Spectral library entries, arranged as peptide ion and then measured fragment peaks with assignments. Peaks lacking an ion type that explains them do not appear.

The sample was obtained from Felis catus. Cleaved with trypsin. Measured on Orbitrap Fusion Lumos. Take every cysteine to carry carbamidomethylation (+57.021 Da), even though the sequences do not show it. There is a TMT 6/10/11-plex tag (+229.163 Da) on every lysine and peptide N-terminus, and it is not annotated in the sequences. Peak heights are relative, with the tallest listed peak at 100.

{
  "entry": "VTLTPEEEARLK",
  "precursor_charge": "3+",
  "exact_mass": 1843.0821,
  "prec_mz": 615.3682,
  "data": {"230.170": [100, "cleaved tag"],"301.244": [21, "a1"],"329.239": [24, "b1"],"356.145": [8, "int PEE"],"358.753": [52, "y4++"],"376.276": [36, "y1"],"423.275": [19, "y5++"],"430.287": [11, "b2"],"487.796": [36, "y6++"],"489.360": [27, "y2"],"543.370": [25, "b3"],"600.845": [15, "y8++"],"609.365": [10, "precursor-H2O+++"],"628.434": [12, "y3-NH3"],"644.418": [44, "b4"],"651.369": [11, "y9++"],"678.378": [9, "b10++"],"699.473": [9, "y4-NH3"],"707.909": [18, "y10++"],"758.433": [58, "y11++"],"870.513": [18, "b6"],"957.557": [7, "y6-NH3"],"999.554": [11, "b7"],"1128.596": [24, "b8"],"1200.679": [36, "y8"],"1301.724": [10, "y9"]}
}
Confidence: 0.99

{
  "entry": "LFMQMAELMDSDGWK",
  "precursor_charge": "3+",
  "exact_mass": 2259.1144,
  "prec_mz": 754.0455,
  "data": {"101.071": [13, "imm. Q"],"102.055": [13, "imm. E"],"104.053": [34, "imm. M"],"120.081": [33, "imm. F"],"159.092": [16, "imm. W"],"201.087": [12, "int AE"],"230.170": [44, "cleaved tag"],"332.126": [10, "int MAE"],"343.253": [15, "b1"],"376.276": [99, "y1"],"490.322": [33, "b2"],"562.355": [25, "y2"],"619.377": [79, "y3"],"621.363": [21, "b3"],"721.425": [14, "a4"],"734.404": [24, "y4"],"749.422": [100, "b4"],"821.434": [38, "y5"],"880.463": [35, "b5"],"918.447": [10, "y6-H2O"],"936.465": [40, "y6"],"951.498": [42, "b6"],"1067.505": [19, "y7"],"1080.541": [92, "b7"],"1193.625": [14, "b8"]}
}
Confidence: 0.99

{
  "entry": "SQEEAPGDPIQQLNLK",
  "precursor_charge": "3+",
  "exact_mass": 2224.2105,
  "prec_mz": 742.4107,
  "data": {"101.071": [14, "imm. Q"],"183.148": [17, "int PI-CO"],"211.144": [14, "int PI"],"230.170": [83, "cleaved tag"],"270.108": [44, "int PGD"],"317.203": [10, "b1"],"339.202": [14, "int PIQ"],"358.265": [18, "y1-H2O"],"376.276": [76, "y1"],"489.360": [25, "y2"],"574.302": [15, "b3"],"603.403": [54, "y3"],"675.354": [13, "a4"],"703.348": [45, "b4"],"716.486": [37, "y4"],"717.416": [14, "y11-H2O++"],"746.390": [8, "a5"],"774.384": [96, "b5"],"827.518": [18, "y5-NH3"],"844.549": [14, "y5"],"955.575": [14, "y6-NH3"],"972.605": [18, "y6"],"1043.486": [100, "b8"],"1253.627": [21, "b10"]}
}
Confidence: 0.99

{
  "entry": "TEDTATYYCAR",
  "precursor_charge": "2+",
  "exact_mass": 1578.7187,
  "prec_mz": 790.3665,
  "data": {"136.075": [66, "imm. Y"],"158.092": [22, "y1-NH3"],"175.119": [60, "y1"],"230.170": [88, "cleaved tag"],"303.223": [29, "a1"],"406.185": [29, "y3"],"460.262": [48, "b2"],"575.287": [100, "b3"],"747.370": [42, "b5"],"830.404": [36, "b6-H2O"],"848.420": [74, "b6"],"1005.441": [67, "y8"],"1011.482": [43, "b7"]}
}
Confidence: 0.99